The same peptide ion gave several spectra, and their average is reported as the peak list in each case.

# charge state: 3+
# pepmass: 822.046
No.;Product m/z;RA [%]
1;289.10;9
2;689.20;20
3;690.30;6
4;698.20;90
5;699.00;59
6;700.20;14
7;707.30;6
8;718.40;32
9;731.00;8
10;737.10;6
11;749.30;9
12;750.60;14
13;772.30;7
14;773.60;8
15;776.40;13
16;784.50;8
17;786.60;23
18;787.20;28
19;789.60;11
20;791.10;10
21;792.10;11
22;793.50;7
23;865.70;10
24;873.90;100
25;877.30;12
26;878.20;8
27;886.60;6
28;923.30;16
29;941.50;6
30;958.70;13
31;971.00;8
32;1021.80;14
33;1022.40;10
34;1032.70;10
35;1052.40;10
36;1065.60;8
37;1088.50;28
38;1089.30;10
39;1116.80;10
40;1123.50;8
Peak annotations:
289.10 → y3 +GGR
689.20 → y6 +DWV
776.40 → y7 +S
923.30 → y8 +F
1052.40 → y9 +E
731.00 → y12++ +NM[+15.9949]F
873.90 → y15++ +SAQ
958.70 → y17++ +GI
1032.70 → y18++ +F
718.40 → b7
707.30 → b13++
1088.50 → b19++
1116.80 → b20++ +G
787.20 → b8-H2O
698.20 → b13-H2O++
690.30 → y6 M+1
Likeliest peptide: EVTAFGISAQNM[+15.9949]FEFSDWVGGR
Confidence: 90%
Modifications: oxidation on M12 | Theoretical neutral mass: 2463.1165 Da | Share of listed intensity explained: 58% | Bonds covered: 10 of 21

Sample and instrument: Sample from Schizosaccharomyces pombe. Spectra were acquired by CID fragmentation. Fragment masses are of low resolution, good to about 0.5 m/z.